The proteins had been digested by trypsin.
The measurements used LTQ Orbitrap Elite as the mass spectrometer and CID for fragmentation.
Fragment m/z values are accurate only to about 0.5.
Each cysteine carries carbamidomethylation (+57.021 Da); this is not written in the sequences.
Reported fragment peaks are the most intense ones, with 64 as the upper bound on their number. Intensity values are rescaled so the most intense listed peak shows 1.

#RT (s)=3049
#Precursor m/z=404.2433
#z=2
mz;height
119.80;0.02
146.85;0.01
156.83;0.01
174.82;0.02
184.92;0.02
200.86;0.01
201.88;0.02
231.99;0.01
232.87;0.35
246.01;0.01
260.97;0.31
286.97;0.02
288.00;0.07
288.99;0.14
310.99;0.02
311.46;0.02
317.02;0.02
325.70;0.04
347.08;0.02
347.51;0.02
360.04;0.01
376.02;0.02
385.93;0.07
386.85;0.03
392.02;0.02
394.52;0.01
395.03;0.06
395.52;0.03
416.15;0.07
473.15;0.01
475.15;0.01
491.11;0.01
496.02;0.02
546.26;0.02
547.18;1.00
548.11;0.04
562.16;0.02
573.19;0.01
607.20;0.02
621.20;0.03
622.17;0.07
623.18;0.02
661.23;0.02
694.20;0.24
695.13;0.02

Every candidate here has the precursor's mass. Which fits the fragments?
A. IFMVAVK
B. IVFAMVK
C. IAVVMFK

A, which is IFMVAVK.

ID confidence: 99%
Assignments: 317.02 = y3+; 416.15 = y4+; 547.18 = y5+; 694.20 = y6+; 260.97 = b2+; 232.87 = a2+; 395.03 = p-H2O++; 119.80 = imm(F); 548.11 = y5+ isotope; 695.13 = y6+ isotope